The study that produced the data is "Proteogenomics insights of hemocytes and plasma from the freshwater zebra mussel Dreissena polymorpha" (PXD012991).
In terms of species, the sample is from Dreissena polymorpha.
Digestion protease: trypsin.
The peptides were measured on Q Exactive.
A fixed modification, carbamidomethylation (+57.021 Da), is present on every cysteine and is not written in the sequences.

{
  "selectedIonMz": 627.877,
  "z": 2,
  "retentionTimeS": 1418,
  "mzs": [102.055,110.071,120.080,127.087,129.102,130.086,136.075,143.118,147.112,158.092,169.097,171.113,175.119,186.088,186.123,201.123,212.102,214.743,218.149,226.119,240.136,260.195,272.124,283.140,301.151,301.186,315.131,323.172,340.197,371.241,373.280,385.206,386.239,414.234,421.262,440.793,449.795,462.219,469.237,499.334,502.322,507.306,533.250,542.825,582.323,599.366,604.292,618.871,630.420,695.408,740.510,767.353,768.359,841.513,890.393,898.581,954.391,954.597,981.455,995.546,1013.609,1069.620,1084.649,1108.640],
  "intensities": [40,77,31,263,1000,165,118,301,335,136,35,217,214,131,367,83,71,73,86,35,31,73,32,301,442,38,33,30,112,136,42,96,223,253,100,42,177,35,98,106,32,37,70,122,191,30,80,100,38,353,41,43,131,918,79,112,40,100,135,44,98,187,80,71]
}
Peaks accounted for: 147.112 y1+ +K | 260.195 y2+ +L | 373.280 y3+ +L | 502.322 y4+ +E | 630.420 y5+ +K | 841.513 y7+ +PN | 421.262 y7++ | 954.597 y8+ +I | 1069.620 y9+ +D | 599.366 y10++ +K | 186.123 b2+ +GK | 301.151 b3+ +D | 414.234 b4+ +I | 995.546 b9+ | 1108.640 b10+ +L | 129.102 y1-H2O+ | 130.086 y1-NH3+ | 169.097 b2-NH3+ | 283.140 b3-H2O+ | 386.239 a4+ | 618.871 precursor-H2O++ | 340.197 internal-PNK | 469.237 internal-PNKE | 582.323 internal-PNKEL | 695.408 internal-PNKELL | 102.055 imm E
Proposed peptides:
* GKDIPNKELLK (0.99)
Theoretical neutral mass: 1253.7343 Da; Share of listed intensity explained: 61%; Bond coverage: 9 of 10; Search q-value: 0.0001